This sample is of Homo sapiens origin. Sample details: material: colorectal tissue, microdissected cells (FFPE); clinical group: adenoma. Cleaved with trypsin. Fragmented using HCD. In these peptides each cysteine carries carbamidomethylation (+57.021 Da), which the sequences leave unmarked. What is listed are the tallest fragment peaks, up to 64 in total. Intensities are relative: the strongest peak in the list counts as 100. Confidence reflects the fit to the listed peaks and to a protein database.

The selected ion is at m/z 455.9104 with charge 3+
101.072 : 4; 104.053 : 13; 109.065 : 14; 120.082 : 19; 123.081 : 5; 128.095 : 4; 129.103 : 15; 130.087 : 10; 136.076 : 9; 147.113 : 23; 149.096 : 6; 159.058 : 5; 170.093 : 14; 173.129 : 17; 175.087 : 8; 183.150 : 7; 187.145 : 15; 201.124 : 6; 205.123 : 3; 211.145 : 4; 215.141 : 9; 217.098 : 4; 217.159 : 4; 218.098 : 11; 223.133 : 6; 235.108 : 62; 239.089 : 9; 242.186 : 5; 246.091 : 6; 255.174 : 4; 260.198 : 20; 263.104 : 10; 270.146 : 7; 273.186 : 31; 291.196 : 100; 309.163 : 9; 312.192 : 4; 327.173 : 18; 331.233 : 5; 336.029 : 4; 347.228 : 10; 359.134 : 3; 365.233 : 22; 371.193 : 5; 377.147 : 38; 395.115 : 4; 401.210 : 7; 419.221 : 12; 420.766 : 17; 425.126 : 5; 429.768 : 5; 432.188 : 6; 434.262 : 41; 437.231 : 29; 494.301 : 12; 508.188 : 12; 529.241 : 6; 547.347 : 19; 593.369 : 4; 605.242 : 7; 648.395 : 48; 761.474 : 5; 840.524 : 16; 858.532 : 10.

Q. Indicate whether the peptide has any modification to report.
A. None to report.

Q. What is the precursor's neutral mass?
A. 1364.709 Da [(m/z − 1.00728) × 3].

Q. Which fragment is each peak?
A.
mz,ion
147.113,y1
260.198,y2
347.228,y3
434.262,y4
547.347,y5
648.395,y6
761.474,y7
858.532,y8
429.768,y8^2
263.104,b2
377.147,b3
508.188,b4
605.242,b5
129.103,y1-H2O
130.087,y1-NH3
242.186,y2-H2O
840.524,y8-H2O
420.766,y8-H2O^2
359.134,b3-H2O
235.108,a2
173.129,int(IS-CO)
183.150,int(PL-CO)
187.145,int(LT-CO)
201.124,int(IS)
211.145,int(PL)
215.141,int(LT)
218.098,int(NM-CO)
246.091,int(NM)
312.192,int(PLT)
104.053,imm(M)
120.082,imm(F)

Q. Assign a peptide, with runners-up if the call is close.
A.
  DFNMPLTISSLK (confidence 99%)

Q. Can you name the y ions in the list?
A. y1, y2, y3, y4, y5, y6, y7 and y8.

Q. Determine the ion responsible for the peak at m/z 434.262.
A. Assignment for m/z 434.262: y4, i.e. the last 4 residues (SSLK), charge 1+.

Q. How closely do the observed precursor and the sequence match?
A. The mass error is +6.1 ppm, as the calculated m/z is 455.9076.